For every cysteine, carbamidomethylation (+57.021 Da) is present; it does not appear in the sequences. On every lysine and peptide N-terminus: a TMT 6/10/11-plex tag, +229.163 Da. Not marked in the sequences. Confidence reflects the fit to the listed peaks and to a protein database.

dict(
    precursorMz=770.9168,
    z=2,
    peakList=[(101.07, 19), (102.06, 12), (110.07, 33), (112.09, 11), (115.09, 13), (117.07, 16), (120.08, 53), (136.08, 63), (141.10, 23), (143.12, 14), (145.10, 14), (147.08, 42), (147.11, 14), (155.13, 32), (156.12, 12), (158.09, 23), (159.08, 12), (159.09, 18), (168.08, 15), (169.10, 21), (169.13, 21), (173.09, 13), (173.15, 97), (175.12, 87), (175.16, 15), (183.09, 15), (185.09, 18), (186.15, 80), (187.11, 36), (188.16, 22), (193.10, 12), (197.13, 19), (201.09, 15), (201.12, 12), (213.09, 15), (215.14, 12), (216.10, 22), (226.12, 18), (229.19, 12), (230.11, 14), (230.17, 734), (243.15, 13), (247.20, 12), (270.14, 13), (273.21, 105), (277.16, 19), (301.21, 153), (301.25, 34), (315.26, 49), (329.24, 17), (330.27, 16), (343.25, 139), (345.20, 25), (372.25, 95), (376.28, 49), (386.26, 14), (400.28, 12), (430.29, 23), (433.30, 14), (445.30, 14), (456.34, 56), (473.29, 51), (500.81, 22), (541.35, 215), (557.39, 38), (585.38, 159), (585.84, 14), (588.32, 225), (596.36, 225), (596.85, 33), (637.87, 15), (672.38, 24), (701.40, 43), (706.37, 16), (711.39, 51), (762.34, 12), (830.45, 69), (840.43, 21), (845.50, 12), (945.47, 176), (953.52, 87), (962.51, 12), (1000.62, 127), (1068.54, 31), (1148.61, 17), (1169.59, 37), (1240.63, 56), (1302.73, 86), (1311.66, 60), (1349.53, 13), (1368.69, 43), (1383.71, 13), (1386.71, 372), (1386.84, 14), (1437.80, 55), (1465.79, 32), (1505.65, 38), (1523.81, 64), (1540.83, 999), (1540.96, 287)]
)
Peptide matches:
1) AATDLEDKYG (confidence 99%)
Calculated monoisotopic mass: 1539.8186 Da
Error: +0.3 ppm
Intensity explained: 53%
Measured neutral mass: 1539.819 Da
Termini: one end was not made by the enzyme
Interpreted peaks:
m/z 102.06: E immonium
m/z 136.08: Y immonium
m/z 230.17: whole tag
m/z 273.21: a(1)
m/z 301.21: b(1)
m/z 372.25: b(2)
m/z 445.30: a(3)
m/z 473.29: b(3)
m/z 588.32: b(4)
m/z 596.36: y(3)
m/z 701.40: b(5)
m/z 711.39: y(4)
m/z 830.45: b(6)
m/z 840.43: y(5)
m/z 945.47: b(7)
m/z 953.52: y(6)
m/z 1068.54: y(7)
m/z 1169.59: y(8)
m/z 1240.63: y(9)
m/z 1302.73: b(8)
m/z 1437.80: a(9)
m/z 1465.79: b(9)
m/z 1540.83: precursor

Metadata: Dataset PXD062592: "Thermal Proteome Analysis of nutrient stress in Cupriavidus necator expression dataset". Species sampled: Cupriavidus necator H16. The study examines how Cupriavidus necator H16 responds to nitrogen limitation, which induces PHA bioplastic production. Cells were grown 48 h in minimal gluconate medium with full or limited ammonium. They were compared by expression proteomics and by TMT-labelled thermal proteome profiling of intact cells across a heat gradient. The sample: strain: H16; material: cells. Digestion was done with trypsin. What were the spectra measured on? Q Exactive. Multiply charged fragments may be listed at their singly charged m/z, since the data were charge-deconvoluted.